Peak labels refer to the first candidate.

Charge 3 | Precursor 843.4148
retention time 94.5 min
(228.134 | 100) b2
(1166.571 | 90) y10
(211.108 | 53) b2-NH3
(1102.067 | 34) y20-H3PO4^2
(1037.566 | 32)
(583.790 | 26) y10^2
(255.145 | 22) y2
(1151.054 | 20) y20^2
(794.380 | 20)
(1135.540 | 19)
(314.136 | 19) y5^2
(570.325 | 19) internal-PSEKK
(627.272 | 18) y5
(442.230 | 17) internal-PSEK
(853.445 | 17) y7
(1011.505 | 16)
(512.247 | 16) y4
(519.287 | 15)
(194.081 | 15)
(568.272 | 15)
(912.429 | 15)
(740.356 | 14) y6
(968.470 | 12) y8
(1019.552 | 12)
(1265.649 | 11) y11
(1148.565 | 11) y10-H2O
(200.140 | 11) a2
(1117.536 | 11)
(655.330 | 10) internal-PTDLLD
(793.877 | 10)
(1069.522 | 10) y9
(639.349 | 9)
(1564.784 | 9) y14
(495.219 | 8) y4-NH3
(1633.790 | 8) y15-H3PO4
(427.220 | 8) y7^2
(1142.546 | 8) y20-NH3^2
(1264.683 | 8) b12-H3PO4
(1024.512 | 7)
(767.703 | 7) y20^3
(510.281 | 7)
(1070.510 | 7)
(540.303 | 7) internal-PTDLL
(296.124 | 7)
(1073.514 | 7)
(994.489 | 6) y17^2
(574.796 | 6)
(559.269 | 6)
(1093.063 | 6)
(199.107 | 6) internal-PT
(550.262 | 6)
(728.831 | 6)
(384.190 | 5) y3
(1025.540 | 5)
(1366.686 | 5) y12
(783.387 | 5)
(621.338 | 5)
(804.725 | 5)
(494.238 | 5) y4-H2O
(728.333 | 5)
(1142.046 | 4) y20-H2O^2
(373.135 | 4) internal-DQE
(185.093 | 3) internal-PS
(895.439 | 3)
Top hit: VQPSEKKS(ph)PTTVPTDLLDQEVH
Reliability: very likely
Matched intensity: 69%; Protein match: Transmembrane protein (nrsn-1, O61906); Measured neutral mass: 2527.223 Da; Residues the ladder does not order: V1-Q2, P3-E5, K6-S8, P9-T10, V21-H22

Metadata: Sampled organism(s): Caenorhabditis elegans. Sample conditions: material: whole animals, neuronal proteins labelled by TurboID; genotype: pan-neuronal pkc-1(A160E) gain of function; pan-neuronal TurboID; time: young adult; extract: streptavidin-enriched proteins, phosphopeptides. Digestion enzyme: trypsin. Note that the data were acquired on Q Exactive HF with HCD fragmentation.